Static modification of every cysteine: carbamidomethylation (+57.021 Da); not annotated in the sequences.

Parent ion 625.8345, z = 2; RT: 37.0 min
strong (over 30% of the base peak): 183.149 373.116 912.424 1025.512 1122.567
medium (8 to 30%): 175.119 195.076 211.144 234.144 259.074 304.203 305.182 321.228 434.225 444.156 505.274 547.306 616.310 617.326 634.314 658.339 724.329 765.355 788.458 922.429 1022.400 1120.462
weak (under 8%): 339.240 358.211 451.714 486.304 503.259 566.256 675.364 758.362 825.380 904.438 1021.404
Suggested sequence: KPIFMETTQR
Match probability: 99%
Mods: none | Molecular formula: C55H91N15O16S | Calculated mass: 1249.6489 Da | Error: +4.4 ppm | Matched intensity: 59% | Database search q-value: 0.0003 | Organism: Salmo salar | Order not shown by the fragments: T7-Q9
Peak labels: 175.119 -> y1 +R | 505.274 -> y4 +TTQ | 634.314 -> y5 +E | 765.355 -> y6 +M | 912.424 -> y7 +F | 1025.512 -> y8 +I | 1122.567 -> y9 +P | 339.240 -> b3 +KPI | 486.304 -> b4 +F | 616.310 -> y5-H2O | 321.228 -> b3-H2O | 617.326 -> p-NH3++ | 183.149 -> int. PI-CO | 211.144 -> int. PI | 358.211 -> int. PIF

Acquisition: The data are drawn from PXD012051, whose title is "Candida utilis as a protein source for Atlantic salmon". Species: Salmo salar. Sample conditions: material: blood plasma. Digestion was done with trypsin. Mass spectrometer: Q Exactive.